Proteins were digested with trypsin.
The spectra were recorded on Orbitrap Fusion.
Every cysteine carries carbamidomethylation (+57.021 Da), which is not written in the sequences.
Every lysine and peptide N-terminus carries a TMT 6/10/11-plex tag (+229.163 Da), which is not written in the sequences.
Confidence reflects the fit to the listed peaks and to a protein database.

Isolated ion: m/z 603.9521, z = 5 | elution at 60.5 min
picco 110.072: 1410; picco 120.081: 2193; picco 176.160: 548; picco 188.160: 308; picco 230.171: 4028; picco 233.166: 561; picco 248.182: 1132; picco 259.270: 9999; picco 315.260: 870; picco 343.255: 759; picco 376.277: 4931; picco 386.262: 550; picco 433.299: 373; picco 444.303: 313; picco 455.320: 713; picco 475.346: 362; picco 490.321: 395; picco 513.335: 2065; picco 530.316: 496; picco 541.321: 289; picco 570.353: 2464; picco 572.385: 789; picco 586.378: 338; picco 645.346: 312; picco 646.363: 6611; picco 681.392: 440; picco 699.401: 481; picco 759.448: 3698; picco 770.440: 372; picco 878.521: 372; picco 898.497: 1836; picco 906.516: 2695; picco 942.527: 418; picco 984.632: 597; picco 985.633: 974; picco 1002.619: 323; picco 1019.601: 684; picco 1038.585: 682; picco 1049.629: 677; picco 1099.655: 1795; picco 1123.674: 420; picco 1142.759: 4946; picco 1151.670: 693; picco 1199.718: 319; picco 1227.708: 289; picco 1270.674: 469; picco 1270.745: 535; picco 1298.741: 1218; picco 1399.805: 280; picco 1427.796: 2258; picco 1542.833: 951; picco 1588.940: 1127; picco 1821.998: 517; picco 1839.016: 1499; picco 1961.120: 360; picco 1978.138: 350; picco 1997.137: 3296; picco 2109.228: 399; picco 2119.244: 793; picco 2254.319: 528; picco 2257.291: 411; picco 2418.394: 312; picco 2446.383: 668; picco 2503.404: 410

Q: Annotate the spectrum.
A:
* 376.277 = y1 +K
* 513.335 = y2 +H
* 570.353 = y3 +G
* 699.401 = y4 +E
* 770.440 = y5 +A
* 898.497 = y7 +GA
* 1427.796 = y10 +GKN(+0.98)
* 1542.833 = y11 +N(+0.98)
* 1997.137 = y13 +PK
* 2257.291 = y15 +FI
* 343.255 = b1 +I
* 444.303 = b2 +T
* 646.363 = b4 +SD
* 759.448 = b5 +I
* 906.516 = b6 +F
* 1019.601 = b7 +I
* 1588.940 = b10 +PKN(+0.98)
* 2446.383 = b17
* 2503.404 = b18 +G
* 681.392 = y4-H2O
* 315.260 = a1
* 878.521 = a6
* 2418.394 = a17
* 455.320 = int PK
* 530.316 = int KN(+0.98)G
* 645.346 = int N(+0.98)GKN(+0.98)
* 984.632 = int PKN(+0.98)GK
* 1099.655 = int PKN(+0.98)GKN(+0.98)
* 110.072 = imm H
* 120.081 = imm F
* 230.171 = whole tag

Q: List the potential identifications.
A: ITSDIFIPKN(+0.98)GKN(+0.98)GAAEGHK
Posterior probability: 0.99

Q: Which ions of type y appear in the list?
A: y1, y2, y3, y4, y5, y7, y10, y11, y13 and y15.